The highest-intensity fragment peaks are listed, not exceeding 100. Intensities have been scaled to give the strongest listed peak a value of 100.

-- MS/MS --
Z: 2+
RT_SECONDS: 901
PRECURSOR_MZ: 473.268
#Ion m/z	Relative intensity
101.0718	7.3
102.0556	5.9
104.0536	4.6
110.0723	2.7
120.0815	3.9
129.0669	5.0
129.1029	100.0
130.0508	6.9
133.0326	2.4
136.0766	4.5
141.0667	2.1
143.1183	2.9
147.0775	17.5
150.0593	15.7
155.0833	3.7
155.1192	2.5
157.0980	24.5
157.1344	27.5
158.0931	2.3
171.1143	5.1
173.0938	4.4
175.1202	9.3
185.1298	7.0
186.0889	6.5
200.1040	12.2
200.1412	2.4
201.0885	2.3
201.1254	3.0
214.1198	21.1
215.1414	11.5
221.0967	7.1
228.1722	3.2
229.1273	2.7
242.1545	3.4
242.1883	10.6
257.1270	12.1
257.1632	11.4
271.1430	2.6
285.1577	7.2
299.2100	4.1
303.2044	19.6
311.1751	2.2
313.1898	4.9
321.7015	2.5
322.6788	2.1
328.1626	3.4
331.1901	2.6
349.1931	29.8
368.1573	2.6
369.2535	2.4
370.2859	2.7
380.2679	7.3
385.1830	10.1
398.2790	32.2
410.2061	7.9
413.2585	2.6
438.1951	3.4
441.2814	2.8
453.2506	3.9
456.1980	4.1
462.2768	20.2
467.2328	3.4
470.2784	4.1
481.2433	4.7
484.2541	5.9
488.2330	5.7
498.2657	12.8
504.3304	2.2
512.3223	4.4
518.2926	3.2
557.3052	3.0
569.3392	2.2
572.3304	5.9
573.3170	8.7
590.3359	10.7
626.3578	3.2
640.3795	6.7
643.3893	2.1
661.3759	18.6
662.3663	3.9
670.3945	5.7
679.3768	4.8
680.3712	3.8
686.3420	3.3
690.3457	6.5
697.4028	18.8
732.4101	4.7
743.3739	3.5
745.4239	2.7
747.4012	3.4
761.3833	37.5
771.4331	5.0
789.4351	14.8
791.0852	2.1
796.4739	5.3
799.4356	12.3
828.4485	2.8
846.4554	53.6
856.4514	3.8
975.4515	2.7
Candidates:
1. VGGAAQIKAM	high, 90%
Formula: C40H72N12O12S | Theoretical neutral mass: 944.5113 Da | Intensity explained: 50% | Bond coverage: 9 of 9 | Peptide ends: one end was not made by the enzyme | Order taken from the database: none
Annotated peaks:
y1 150.06
y2 221.10
y3 349.19
y4 462.28
y5 590.34
y6 661.38
y6++ 331.19
y7 732.41
y8 789.44
y9 846.46
b2 157.10
b3 214.12
b4 285.16
b6 484.25
b9 796.47
y6-NH3++ 322.68
b6-NH3 467.23
a2 129.10
a4 257.16
internal-GA 129.07
internal-GGA 186.09
internal-AQ 200.10
internal-KA 200.14
internal-IK 242.19
internal-GGAA 257.13
internal-AAQ 271.14
internal-AQI 313.19
internal-GAAQ 328.16
internal-AQIK 441.28
immonium Q 101.07
immonium M 104.05

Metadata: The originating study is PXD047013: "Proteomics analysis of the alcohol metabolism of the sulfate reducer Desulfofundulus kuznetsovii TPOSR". Sample origin: Desulfofundulus sp. TPOSR. Conditions of this sample: strain: TPOSR (DSM 110707); genome: GCF_011393055.1; material: cells; time: mid-exponential phase. The proteins had been digested by trypsin. Acquired on Orbitrap Exploris 480 with HCD.